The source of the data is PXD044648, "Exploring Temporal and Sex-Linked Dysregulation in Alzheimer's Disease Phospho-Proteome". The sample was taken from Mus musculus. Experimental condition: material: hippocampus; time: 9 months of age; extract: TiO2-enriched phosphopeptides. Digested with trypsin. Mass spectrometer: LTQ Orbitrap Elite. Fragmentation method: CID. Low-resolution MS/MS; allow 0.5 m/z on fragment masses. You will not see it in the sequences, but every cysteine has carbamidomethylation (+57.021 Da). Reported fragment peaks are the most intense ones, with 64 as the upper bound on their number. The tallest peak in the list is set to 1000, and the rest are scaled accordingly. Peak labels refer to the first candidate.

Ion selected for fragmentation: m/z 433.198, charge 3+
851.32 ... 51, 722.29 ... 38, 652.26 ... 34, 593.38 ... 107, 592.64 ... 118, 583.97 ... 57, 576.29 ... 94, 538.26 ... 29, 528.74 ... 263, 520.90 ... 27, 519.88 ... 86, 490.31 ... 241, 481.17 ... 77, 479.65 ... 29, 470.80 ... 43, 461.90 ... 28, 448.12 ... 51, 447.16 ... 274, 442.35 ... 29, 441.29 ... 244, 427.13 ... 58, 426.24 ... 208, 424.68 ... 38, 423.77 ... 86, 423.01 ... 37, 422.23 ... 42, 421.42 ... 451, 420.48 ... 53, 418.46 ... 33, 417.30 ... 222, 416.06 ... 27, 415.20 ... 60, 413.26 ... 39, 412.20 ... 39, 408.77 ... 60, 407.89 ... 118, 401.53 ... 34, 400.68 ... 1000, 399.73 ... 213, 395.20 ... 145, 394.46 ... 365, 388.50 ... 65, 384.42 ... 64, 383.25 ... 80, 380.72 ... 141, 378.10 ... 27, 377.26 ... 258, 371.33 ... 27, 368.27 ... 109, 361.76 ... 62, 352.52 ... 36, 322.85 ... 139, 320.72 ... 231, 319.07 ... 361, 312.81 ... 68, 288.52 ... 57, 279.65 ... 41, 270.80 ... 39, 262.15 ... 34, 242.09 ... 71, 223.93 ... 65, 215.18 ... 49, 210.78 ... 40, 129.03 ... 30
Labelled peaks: 262.15 y2 +SR; 319.07 y3 +G; 447.16 y4 +Q; 576.29 y5 +E; 380.72 y7^2+ +PS; 528.74 y9^2+ +ES[Phospho]; 592.64 y10^2+ +K; 242.09 b2 +IK; 538.26 b4 +ES[Phospho]; 722.29 b6 +PS; 361.76 b6^2+; 851.32 b7 +E; 426.24 b7^2+; 490.31 b8^2+ +Q; 415.20 y8-H3PO4^2+; 479.65 y9-H3PO4^2+; 519.88 y9-H2O^2+; 312.81 b6-H3PO4^2+; 377.26 b7-H3PO4^2+; 417.30 b7-H2O^2+; 441.29 b8-H3PO4^2+; 400.68 precursor-H3PO4^3+; 448.12 y4 M+1
Call: IKES[Phospho]PSEQGSR (99%)
Explained intensity: 55% | Backbone bonds with an ion: 7 of 10 | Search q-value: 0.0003 | Organism: Mus musculus | Residues whose order the peaks leave open: E3-S4, P5-S6, S10-R11